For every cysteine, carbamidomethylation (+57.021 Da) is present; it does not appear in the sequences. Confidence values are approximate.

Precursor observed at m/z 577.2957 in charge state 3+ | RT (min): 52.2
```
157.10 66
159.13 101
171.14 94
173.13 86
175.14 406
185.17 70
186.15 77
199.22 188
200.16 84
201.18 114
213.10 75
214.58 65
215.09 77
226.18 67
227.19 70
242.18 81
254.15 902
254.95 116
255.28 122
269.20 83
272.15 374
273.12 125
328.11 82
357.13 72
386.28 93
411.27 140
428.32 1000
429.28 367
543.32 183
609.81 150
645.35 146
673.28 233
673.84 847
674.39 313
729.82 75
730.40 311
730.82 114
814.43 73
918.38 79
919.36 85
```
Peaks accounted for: 157.10 y1-H2O, 159.13 b2, 175.14 y1, 214.58 y3++, 254.15 b3-H2O, 272.15 b3, 411.27 y3-NH3, 428.32 y3, 429.28 y3 isotope, 543.32 y4, 673.28 y14++, 729.82 y15++
Potential peptides: {"ASLLGAGAASTATDDPRR": "90%"}
Chemical formula: C70H120N24O27
Matched intensity: 50%
Cleavages seen: 6 of 17
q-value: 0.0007
Observed mass: 1728.865 Da
Order taken from the database: A1-S2, G5-D14, P16-R17

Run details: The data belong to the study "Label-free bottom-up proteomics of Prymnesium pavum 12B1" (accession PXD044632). Sample species: Prymnesium parvum. Peptides were generated by digestion with trypsin. The spectra come from Orbitrap Fusion, and fragmentation was by HCD. Expect fragment mass errors of up to 0.5 m/z.